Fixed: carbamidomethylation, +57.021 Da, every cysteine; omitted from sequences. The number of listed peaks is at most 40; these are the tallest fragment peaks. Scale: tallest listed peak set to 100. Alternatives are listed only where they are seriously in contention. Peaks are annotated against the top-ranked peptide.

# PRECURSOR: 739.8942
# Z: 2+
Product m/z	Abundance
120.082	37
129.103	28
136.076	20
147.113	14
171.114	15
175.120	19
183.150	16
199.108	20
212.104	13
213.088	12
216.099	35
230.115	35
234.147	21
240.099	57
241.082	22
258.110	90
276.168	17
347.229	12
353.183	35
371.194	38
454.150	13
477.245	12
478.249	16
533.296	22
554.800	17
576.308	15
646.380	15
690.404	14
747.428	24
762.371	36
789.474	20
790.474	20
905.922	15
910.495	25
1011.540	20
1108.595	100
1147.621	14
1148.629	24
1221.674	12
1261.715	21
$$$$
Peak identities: 147.113: y1 +K, 234.147: y2 +S, 347.229: y3 +I, 533.296: y5 +AD, 646.380: y6 +L, 747.428: y7 +T, 910.495: y8 +Y, 1011.540: y9 +T, 1108.595: y10 +P, 554.800: y10 2+, 1221.674: y11 +I, 258.110: b2 +QE, 371.194: b3 +I, 129.103: y1-H2O, 240.099: b2-H2O, 241.082: b2-NH3, 353.183: b3-H2O, 230.115: a2, 171.114: int. PT-CO, 199.108: int. PT, 576.308: int. PTYTL, 136.076: immonium Y
Call: QEIPTYTLADISK (very strong, 99%)
Mass error: +5.0 ppm
Bonds covered: 10 of 12
Residues the ladder does not order: Q1-E2, A9-D10

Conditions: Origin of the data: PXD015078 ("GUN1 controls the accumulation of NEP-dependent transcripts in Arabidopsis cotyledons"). The sample was obtained from Arabidopsis thaliana. Sample conditions: strain: Col-0; genotype: wild type; material: seedlings (cotyledons); treatment: none (no lincomycin); time: 6 days after sowing; extract: soluble protein fraction. Digestion was done with trypsin. The mass spectrometer was Q Exactive.